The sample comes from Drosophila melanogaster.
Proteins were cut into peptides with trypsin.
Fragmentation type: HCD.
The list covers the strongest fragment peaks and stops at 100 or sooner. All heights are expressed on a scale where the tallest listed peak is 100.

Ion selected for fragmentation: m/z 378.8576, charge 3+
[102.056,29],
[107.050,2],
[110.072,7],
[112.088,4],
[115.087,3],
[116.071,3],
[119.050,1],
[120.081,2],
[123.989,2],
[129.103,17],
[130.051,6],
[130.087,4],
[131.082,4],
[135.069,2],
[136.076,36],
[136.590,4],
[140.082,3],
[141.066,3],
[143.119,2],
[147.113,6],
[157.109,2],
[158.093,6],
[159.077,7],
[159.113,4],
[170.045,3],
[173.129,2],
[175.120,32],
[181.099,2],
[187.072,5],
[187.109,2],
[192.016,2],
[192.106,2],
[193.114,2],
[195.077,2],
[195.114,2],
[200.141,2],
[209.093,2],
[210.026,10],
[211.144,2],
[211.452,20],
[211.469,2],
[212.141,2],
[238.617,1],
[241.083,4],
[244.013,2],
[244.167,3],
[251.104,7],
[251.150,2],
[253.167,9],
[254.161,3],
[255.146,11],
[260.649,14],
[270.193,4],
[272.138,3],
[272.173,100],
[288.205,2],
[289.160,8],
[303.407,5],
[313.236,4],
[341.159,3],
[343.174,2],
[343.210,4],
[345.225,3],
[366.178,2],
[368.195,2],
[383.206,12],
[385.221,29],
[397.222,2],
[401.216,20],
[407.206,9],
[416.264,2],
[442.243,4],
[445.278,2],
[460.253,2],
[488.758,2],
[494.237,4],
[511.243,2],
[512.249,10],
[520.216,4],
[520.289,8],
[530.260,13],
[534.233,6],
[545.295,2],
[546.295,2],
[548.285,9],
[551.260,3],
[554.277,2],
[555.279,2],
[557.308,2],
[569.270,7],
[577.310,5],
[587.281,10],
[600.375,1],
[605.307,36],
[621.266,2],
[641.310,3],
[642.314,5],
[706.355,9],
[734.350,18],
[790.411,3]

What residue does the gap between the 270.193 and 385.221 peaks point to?
The two peaks differ by 115.028; this matches aspartate (D), residue mass 115.027.

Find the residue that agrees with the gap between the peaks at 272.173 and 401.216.
The difference is 129.043, which corresponds to glutamate (E), residue mass 129.043.

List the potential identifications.
LRDYGEEPR (0.99)

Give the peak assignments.
- imm E, 102.056
- imm R-NH3, 112.088
- imm Y, 136.076
- y2++, 136.590
- y1-H2O+, 157.109
- y1-NH3+, 158.093
- internal GE-CO, 159.077
- y1+, 175.120
- internal GE, 187.072
- y3-H2O++, 192.106
- b3++, 193.114
- b2-NH3+, 253.167
- y2-H2O+, 254.161
- y2-NH3+, 255.146
- b2+, 270.193
- internal RD, 272.138
- y2+, 272.173
- b3-NH3+, 368.195
- y3-H2O+, 383.206
- b3+, 385.221
- y3+, 401.216
- y8++, 511.243
- y4-H2O+, 512.249
- a4+, 520.289
- y4+, 530.260
- b4+, 548.285
- y5-H2O+, 569.270
- a5+, 577.310
- y5+, 587.281
- b5+, 605.307
- a6+, 706.355
- b6+, 734.350

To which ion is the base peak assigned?
m/z 272.173 is due to y2+, that is, the last 2 residues (PR), charge 1+.

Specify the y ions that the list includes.
y1, y2, y3, y4, y5 and y8.